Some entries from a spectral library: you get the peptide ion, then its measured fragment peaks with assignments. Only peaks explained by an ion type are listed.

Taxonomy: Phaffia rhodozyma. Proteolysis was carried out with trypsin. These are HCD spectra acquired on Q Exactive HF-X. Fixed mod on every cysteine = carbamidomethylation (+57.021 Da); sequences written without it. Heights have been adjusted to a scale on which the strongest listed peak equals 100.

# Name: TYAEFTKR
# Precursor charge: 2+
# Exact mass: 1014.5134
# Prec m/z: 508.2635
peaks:
(120.0809, 1.8) F immonium / (136.0757, 14.2) Y immonium / (173.0915, 1.7) AE-28 internal
(175.1189, 12.4) y1 / (201.0873, 2.9) AE internal / (207.1125, 2.6) YA-28 internal
(230.1493, 1.5) TK internal / (235.1074, 2.9) YA internal / (237.1231, 100.0) a2
(247.1070, 1.3) b2-18 / (265.1180, 22.6) b2 / (276.1684, 1.5) y4(2+)
(303.2133, 1.8) y2 / (318.1443, 2.4) b3-18 / (331.6842, 2.7) y5-18(2+)
(336.1548, 6.4) b3 / (340.6892, 1.8) y5(2+) / (376.2084, 8.6) y6(2+)
(387.2334, 1.1) y3-17 / (404.2603, 4.6) y3 / (457.7390, 8.9) y7(2+)
(534.3043, 1.2) y4-17 / (551.3297, 19.5) y4 / (662.3587, 1.1) y5-18
(680.3722, 20.3) y5 / (733.3971, 1.6) y6-18 / (734.3836, 3.1) y6-17
(751.4088, 75.2) y6 / (914.4723, 4.7) y7
Estimated probability: 0.99

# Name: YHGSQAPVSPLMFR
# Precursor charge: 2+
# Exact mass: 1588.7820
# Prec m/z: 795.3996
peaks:
(110.0715, 14.4) H immonium / (136.0756, 6.0) Y immonium / (175.1188, 16.0) y1
(195.0873, 11.2) HG internal / (268.1652, 5.1) APV internal / (273.1343, 19.8) a2
(301.1292, 100.0) b2 / (358.1510, 18.0) b3 / (445.1830, 5.2) b4
(555.2294, 6.1) b5-18 / (573.2406, 8.9) b5 / (616.2831, 7.4) a6
(626.2665, 4.2) b6-18 / (644.2783, 27.4) b6 / (663.3623, 8.2) y5
(704.8613, 4.4) y13-18(2+) / (713.8642, 16.2) y13(2+) / (714.3696, 20.2) y13(2+) isotope
(750.3948, 8.2) y6 / (786.3889, 4.4) parent-18(2+) / (786.8941, 6.9) parent-18(2+) isotope
(946.5175, 63.7) y8 / (1017.5532, 21.1) y9 / (1145.6116, 10.0) y10
(1232.6465, 14.8) y11 / (1289.6653, 61.1) y12
Estimated probability: 0.99

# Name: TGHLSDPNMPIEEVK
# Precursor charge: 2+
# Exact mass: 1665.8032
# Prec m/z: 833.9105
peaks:
(110.0716, 33.4) H immonium / (129.1022, 8.4) y1-18 / (130.0861, 8.5) y1-17
(147.1128, 15.6) y1 / (195.0877, 4.5) GH internal / (211.1436, 5.6) PI internal
(223.1553, 9.5) HL-28 internal / (246.1808, 19.0) y2 / (251.1499, 18.9) HL internal
(259.0914, 6.1) EE internal / (278.1242, 9.4) b3-18 / (296.1353, 100.0) b3
(340.1862, 6.7) PIE internal / (357.2122, 7.9) y3-18 / (375.2238, 4.7) y3
(381.2251, 14.6) a4 / (409.2183, 27.2) b4 / (453.2093, 11.7) HLSD internal
(469.2291, 13.8) PIEE internal / (478.2401, 8.7) b5-18 / (496.2489, 11.4) b5
(504.2683, 11.0) y4 / (593.2651, 8.5) b6-18 / (611.2784, 30.8) b6
(714.4011, 31.7) y6 / (754.8737, 14.4) y13(2+) / (825.3988, 6.9) parent-17(2+)
(845.4429, 4.6) y7 / (953.4164, 12.8) b9 / (1056.5382, 59.2) y9
(1171.5562, 8.2) y10 / (1258.6013, 26.8) y11 / (1371.6727, 11.7) y12
Estimated probability: 0.99

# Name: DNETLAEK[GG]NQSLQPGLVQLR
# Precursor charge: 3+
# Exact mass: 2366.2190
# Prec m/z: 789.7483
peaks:
(175.1180, 7.0) y1 / (230.0769, 18.8) b2 / (342.0900, 5.7) b3-17
(359.1186, 10.8) b3 / (391.7472, 20.0) y7(2+) / (416.2605, 9.6) y3
(442.1557, 12.2) b4-18 / (460.1679, 8.2) b4 / (515.3303, 8.0) y4
(555.2399, 4.3) b5-18 / (573.2466, 4.2) b5 / (685.4333, 8.5) y6
(782.4877, 100.0) y7 / (893.5137, 4.3) y8-17 / (910.5444, 17.3) y8
(1023.6184, 6.0) y9 / (1110.6458, 5.4) y10
Estimated probability: 0.99

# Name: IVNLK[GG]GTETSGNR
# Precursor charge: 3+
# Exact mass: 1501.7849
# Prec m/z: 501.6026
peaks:
(175.1188, 21.4) y1 / (185.1648, 100.0) a2 / (213.1597, 27.7) b2
(327.2024, 21.8) b3 / (346.1831, 8.7) y3 / (433.2147, 27.7) y4
(470.2736, 18.1) NLK[GG] internal / (523.2547, 10.0) y9-18(2+) / (532.2578, 20.2) y9(2+)
(534.2631, 42.1) y5 / (588.8012, 11.0) y10(2+) / (663.3071, 18.4) y6
(764.3518, 11.5) y7 / (803.3612, 13.8) y8-18 / (821.3740, 71.8) y8
(1063.5109, 14.4) y9
Estimated probability: 0.99